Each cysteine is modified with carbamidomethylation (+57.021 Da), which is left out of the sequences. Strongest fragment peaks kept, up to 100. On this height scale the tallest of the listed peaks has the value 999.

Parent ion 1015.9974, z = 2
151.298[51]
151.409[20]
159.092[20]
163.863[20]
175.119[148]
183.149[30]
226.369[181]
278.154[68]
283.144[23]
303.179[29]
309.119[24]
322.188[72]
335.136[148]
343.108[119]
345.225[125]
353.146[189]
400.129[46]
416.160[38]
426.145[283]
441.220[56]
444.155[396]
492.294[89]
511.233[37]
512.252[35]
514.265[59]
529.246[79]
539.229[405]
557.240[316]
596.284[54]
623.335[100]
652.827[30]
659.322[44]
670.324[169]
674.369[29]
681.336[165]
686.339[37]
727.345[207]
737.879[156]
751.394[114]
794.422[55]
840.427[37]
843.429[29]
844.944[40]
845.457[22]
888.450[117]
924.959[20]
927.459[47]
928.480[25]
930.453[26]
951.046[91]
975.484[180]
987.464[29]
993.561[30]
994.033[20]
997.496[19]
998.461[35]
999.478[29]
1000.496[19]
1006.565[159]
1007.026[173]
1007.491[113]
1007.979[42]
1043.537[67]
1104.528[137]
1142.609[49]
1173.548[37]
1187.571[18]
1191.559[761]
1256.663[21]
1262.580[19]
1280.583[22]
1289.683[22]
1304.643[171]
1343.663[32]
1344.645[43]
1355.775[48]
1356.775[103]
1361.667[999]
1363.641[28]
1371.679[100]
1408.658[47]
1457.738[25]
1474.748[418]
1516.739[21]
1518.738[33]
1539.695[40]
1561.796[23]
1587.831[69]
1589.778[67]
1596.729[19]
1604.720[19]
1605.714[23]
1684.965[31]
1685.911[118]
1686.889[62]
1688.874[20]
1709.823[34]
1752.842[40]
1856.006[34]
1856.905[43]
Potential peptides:
* (pyro)-QACTLLGISESHQMGIFR - confident
Mods: cyclisation to pyroglutamate on the N-terminus | Monoisotopic mass: 2029.9714 Da | Cleavages seen: 16 of 17 | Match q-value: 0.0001 | Neutral mass: 2029.980 Da | Residues the ladder does not order: Q1-A2
Labelled peaks: y1 at 175.119; y2 at 322.188; b3 at 343.108; a4 at 416.160; b4-H2O at 426.145; b4 at 444.155; y4 at 492.294; a5 at 529.246; b5-H2O at 539.229; b5 at 557.240; y10++ at 596.284; y5 at 623.335; y11++ at 652.827; b6 at 670.324; y12++ at 681.336; b7 at 727.345; y13++ at 737.879; y6 at 751.394; y14++ at 794.422; b8 at 840.427; y15++ at 844.944; y7 at 888.450; y16++ at 924.959; b9 at 927.459; y8 at 975.484; precursor-NH3++ at 1007.491; y9 at 1104.528; y10-H2O at 1173.548; y10 at 1191.559; b12-H2O at 1262.580; y11 at 1304.643; y12-H2O at 1343.663; y12-NH3 at 1344.645; y12 at 1361.667; b13 at 1408.658; y13 at 1474.748; b14 at 1539.695; y14 at 1587.831; b15 at 1596.729; y15 at 1688.874

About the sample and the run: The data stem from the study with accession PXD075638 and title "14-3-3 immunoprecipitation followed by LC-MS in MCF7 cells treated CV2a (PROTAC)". Sample: Homo sapiens. The study tests whether a molecular glue-based PROTAC (CV2a), linking a 14-3-3/ERα stabilizer to a VHL ligand, stabilizes the 14-3-3/ERα complex in cells. MCF7 cells were treated with vehicle (DMSO) or 10 µM CV2a for 6 or 24 h, and endogenous 14-3-3 was immunoprecipitated and its interactors were profiled by label-free LC-MS/MS. Recorded for this sample: strain: MCF7; material: cells; extract: pan-14-3-3 immunoprecipitation. The digest was prepared with trypsin. The instrument in this experiment was Orbitrap Exploris 480; ions were fragmented by HCD.